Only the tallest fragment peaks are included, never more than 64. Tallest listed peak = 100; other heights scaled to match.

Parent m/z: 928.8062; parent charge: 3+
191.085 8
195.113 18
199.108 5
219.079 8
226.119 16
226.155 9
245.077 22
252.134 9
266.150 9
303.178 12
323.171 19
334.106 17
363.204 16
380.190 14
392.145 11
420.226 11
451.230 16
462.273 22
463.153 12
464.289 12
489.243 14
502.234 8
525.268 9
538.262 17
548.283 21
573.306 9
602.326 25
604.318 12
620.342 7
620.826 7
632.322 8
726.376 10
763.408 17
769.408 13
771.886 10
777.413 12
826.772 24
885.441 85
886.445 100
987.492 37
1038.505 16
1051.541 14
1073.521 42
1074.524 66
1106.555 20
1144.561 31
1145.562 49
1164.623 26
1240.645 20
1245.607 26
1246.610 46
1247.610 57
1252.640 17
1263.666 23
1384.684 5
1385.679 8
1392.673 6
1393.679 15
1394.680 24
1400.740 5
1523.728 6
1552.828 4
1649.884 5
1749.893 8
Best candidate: VKDMVSFEVPDHHVLVTASNDGFIK
Est. probability: 0.90
Could also be: none in contention
Formula: C125H194N32O38S; Precursor mass error: +0.5 ppm; Explained intensity: 8%; Bonds covered: 7 of 24; Protein match: p21-activated protein kinase-interacting protein 1 (Pak1ip1, Q9DCE5); Residues: 248-272; Neutral mass: 2783.397 Da
Fragment annotation:
m/z 464.29: y4
m/z 573.31: b5
m/z 769.41: y14 2+
m/z 1051.54: y10
m/z 1106.56: y20 2+
m/z 1164.62: y11
m/z 1400.74: y13
m/z 1749.89: y16

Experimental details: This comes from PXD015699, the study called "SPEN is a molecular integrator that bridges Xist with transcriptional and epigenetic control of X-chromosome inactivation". Biological source: Mus musculus. The sample: material: nuclear extract; extract: GFP-trap immunoprecipitate. Proteins were proteolysed with trypsin. Peptides were fragmented with HCD and the spectra were recorded on Q Exactive HF-X.